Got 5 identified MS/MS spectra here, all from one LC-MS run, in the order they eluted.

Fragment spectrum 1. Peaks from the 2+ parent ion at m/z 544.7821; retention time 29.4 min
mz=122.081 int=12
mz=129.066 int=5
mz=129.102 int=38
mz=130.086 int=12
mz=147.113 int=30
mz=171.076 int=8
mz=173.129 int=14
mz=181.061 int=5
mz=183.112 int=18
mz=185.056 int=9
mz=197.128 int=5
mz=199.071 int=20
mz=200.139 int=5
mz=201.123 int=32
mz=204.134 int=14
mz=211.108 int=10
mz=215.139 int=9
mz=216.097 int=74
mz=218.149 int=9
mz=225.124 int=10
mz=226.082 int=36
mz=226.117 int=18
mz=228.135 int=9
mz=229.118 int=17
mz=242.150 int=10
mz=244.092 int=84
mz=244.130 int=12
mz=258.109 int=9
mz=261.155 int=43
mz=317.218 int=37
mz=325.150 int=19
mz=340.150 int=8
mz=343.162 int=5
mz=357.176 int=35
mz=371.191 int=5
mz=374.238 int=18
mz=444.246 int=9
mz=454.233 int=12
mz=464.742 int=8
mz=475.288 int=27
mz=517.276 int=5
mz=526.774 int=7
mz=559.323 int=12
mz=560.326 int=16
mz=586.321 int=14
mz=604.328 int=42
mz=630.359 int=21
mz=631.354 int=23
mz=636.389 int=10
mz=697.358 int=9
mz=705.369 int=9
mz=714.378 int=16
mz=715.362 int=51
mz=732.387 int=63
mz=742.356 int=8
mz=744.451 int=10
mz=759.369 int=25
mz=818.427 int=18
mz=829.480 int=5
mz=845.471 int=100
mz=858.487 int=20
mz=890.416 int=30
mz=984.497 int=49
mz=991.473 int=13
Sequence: NELQQ(deam)TINK
Estimated probability: 0.98
Chemical formula: C45H77N13O18
Theoretical neutral mass: 1087.5510 Da
Source protein: Kinetochore protein NDC80 homolog (NDC80, O14777)
Order taken from the database: N1-E2
Assigned peaks:
* 845.471 = y7
* 244.092 = b2
* 216.097 = a2
* 732.387 = y6
* 715.362 = y6-NH3
* 261.155 = y2
* 604.328 = y5
* 129.102 = y1-H2O
* 226.082 = b2-H2O
* 357.176 = b3
* 147.113 = y1
* 475.288 = y4
* 374.238 = y3
* 714.378 = y6-H2O
* 586.321 = y5-H2O
* 130.086 = y1-NH3
* 244.130 = y2-NH3
* 242.150 = int(LQ)
* 215.139 = int(TI)
* 228.135 = int(IN)
* 258.109 = int(QQ(deam))
* 340.150 = b3-NH3
* 200.139 = int(IN-CO)
* 197.128 = int(TI-H2O)
* 371.191 = int(ELQ)

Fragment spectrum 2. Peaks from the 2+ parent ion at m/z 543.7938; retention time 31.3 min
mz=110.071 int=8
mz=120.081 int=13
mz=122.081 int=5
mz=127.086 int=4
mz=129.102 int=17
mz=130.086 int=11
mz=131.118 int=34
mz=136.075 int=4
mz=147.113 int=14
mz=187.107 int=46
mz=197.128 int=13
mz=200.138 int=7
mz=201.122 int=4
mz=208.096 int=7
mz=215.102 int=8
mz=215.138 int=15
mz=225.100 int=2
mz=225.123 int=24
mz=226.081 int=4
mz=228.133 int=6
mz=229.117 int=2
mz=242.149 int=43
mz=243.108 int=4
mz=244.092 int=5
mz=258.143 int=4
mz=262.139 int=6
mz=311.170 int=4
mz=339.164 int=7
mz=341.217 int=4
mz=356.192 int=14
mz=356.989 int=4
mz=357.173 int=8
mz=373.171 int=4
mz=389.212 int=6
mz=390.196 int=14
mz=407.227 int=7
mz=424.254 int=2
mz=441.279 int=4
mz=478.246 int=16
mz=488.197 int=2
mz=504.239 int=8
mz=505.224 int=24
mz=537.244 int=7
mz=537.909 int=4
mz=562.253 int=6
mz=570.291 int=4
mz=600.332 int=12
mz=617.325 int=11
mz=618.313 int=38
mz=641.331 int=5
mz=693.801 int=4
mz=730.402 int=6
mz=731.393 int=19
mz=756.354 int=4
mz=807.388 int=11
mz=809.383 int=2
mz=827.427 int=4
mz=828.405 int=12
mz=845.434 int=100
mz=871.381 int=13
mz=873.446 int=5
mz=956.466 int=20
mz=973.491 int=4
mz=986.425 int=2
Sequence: LQNIIDNQ(deam)K
Estimated probability: 0.85
Other possibilities: LQNIIDN(deam)QK, 0.10
The peaks do not settle the modification site.
Chemical formula: C46H79N13O17
Theoretical neutral mass: 1085.5717 Da
Source protein: Kinetochore protein NDC80 homolog (NDC80, O14777)
Order taken from the database: N7-Q8
Assigned peaks for the first candidate:
* 845.434 = y7
* 242.149 = b2
* 618.313 = y5
* 505.224 = y4
* 225.123 = b2-NH3
* 956.466 = y8-NH3
* 731.393 = y6
* 129.102 = y1-H2O
* 478.246 = y8-H2O(2+)
* 356.192 = b3
* 390.196 = y3
* 147.113 = y1
* 828.405 = y7-NH3
* 130.086 = y1-NH3
* 339.164 = b3-NH3
* 200.138 = int(NI-CO)
* 228.133 = int(NI)
* 244.092 = int(NQ(deam))
* 258.143 = y2-H2O
* 827.427 = y7-H2O
* 201.122 = int(ID-CO)
* 373.171 = y3-NH3
* 341.217 = int(NII)
* 973.491 = y8
* 243.108 = int(QN)
* 488.197 = y4-NH3
* 229.117 = int(ID)

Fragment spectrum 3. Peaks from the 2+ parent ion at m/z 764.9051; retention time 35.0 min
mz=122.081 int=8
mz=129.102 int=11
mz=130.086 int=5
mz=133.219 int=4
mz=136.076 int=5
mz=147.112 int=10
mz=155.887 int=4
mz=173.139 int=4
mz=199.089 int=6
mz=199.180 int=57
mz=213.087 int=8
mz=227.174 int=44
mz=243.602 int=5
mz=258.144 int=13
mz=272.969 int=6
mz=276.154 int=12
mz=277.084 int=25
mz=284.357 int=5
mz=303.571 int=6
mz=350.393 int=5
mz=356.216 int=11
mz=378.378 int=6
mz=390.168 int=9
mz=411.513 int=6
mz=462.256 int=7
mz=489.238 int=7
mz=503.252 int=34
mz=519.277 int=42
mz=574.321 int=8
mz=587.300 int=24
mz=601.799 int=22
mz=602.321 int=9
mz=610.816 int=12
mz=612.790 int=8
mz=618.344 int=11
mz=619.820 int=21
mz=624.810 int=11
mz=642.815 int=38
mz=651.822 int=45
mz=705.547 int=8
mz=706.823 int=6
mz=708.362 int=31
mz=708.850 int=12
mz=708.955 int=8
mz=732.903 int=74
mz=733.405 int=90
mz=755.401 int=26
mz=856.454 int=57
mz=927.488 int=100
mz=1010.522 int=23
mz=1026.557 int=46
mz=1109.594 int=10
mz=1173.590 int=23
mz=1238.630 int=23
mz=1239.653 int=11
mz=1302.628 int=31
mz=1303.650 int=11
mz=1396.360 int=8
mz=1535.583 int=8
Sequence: LLEM(ox)VATHVGSVEK
Estimated probability: 0.99
Chemical formula: C66H113N17O22S
Theoretical neutral mass: 1527.7967 Da
Source protein: Kinetochore protein NDC80 homolog (NDC80, O14777)
Order taken from the database: S11-V12
Assigned peaks:
* 927.488 = y9
* 733.405 = precursor-CH4SO(2+)+i
* 732.903 = precursor-CH4SO(2+)
* 199.180 = a2
* 856.454 = y8
* 1026.557 = y10
* 651.822 = y12(2+)
* 227.174 = b2
* 519.277 = y5
* 642.815 = y12-H2O(2+)
* 503.252 = b4
* 708.362 = y13(2+)
* 1302.628 = y12
* 755.401 = y7
* 277.084 = int(EM(ox))
* 587.300 = y11(2+)
* 1010.522 = b9
* 1238.630 = y12-CH4SO
* 1173.590 = y11
* 619.820 = y12-CH4SO(2+)
* 258.144 = y2-H2O
* 276.154 = y2
* 618.344 = y6
* 356.216 = b3
* 129.102 = y1-H2O
* 147.112 = y1
* 1109.594 = y11-CH4SO
* 602.321 = b5
* 390.168 = int(LEM(ox))
* 462.256 = y4
* 489.238 = int(LEM(ox)V)
* 130.086 = y1-NH3

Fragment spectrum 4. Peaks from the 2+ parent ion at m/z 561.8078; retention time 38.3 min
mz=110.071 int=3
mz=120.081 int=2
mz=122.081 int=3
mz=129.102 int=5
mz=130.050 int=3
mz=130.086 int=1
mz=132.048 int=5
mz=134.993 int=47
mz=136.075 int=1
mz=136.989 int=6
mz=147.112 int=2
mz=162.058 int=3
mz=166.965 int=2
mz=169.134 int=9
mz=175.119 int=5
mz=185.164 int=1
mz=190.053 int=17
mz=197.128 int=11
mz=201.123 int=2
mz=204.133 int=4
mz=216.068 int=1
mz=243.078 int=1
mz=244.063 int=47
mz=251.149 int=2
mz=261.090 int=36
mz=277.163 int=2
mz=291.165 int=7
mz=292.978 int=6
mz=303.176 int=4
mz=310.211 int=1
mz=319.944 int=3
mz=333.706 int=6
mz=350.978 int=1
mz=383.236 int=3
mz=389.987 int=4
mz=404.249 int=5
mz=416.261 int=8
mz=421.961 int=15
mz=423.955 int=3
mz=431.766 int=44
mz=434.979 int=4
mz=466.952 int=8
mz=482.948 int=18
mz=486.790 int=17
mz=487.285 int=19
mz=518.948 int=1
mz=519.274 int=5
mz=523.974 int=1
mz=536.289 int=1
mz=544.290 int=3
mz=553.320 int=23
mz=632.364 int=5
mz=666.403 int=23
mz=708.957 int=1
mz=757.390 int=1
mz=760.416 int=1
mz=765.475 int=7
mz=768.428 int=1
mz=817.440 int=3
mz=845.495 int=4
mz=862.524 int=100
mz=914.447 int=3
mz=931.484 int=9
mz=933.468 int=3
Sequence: MQ(deam)PVIHLQR
Estimated probability: 0.99
Chemical formula: C49H83N15O13S
Theoretical neutral mass: 1121.6015 Da
Source protein: Kinetochore-associated protein NSL1 homolog (NSL1, Q96IY1)
Order taken from the database: M1-Q2
Assigned peaks:
* 862.524 = y7
* 244.063 = b2-NH3
* 431.766 = y7(2+)
* 261.090 = b2
* 553.320 = y4
* 666.403 = y5
* 197.128 = int(PV)
* 169.134 = int(PV-CO)
* 416.261 = y3
* 765.475 = y6
* 333.706 = y5(2+)
* 175.119 = y1
* 303.176 = y2
* 845.495 = y7-NH3
* 110.071 = Imm-H
* 383.236 = y6(2+)
* 251.149 = int(IH)
* 277.163 = y4(2+)
* 310.211 = int(PVI)
* 243.078 = b2-H2O
* 536.289 = y4-NH3

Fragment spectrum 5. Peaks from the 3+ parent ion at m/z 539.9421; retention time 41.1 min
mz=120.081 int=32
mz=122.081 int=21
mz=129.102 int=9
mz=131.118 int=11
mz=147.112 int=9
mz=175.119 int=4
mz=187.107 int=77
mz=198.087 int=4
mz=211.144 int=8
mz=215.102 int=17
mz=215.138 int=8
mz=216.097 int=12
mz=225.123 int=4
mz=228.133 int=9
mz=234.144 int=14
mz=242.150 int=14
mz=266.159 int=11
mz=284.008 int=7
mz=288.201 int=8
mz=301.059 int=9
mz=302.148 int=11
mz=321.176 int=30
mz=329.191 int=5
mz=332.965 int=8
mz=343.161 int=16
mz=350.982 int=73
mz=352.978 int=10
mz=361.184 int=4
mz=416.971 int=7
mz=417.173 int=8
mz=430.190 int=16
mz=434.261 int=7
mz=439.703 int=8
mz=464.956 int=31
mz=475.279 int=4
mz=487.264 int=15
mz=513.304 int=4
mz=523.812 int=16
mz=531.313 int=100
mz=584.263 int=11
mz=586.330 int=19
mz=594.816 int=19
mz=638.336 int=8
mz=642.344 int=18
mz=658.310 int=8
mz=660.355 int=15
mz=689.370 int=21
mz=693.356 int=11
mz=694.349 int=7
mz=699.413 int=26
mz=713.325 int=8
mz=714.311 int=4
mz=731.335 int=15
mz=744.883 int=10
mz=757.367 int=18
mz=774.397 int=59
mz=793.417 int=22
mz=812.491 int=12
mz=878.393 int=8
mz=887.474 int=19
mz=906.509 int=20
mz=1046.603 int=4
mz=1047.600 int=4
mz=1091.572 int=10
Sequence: DVQSPGFLNEPLSSK
Estimated probability: 0.99
Chemical formula: C71H112N18O25
Theoretical neutral mass: 1616.8046 Da
Source protein: Outer kinetochore KNL1 complex subunit KNL1 (KNL1, Q8NG31)
Order taken from the database: D1-V2
Assigned peaks:
* 531.313 = y5
* 187.107 = a2
* 774.397 = y7
* 120.081 = Imm-F
* 321.176 = y3
* 887.474 = y8
* 594.816 = y11(2+)
* 642.344 = y6-H2O
* 757.367 = y7-NH3
* 215.102 = b2
* 343.161 = b3
* 430.190 = b4
* 731.335 = b7
* 660.355 = y6
* 234.144 = y2
* 216.097 = int(QS)
* 584.263 = b6
* 266.159 = y5(2+)
* 302.148 = int(PGF)
* 693.356 = y13-H2O(2+)
* 1091.572 = y10
* 228.133 = int(VQ)
* 129.102 = y1-H2O
* 147.112 = y1
* 638.336 = y12(2+)
* 713.325 = b7-H2O
* 211.144 = int(PL)
* 434.261 = y4
* 513.304 = y5-H2O
* 198.087 = int(QS-H2O)
* 714.311 = b7-NH3

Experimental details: Sample from Homo sapiens. Peptides were generated by digestion with trypsin. Fragmentation used: HCD.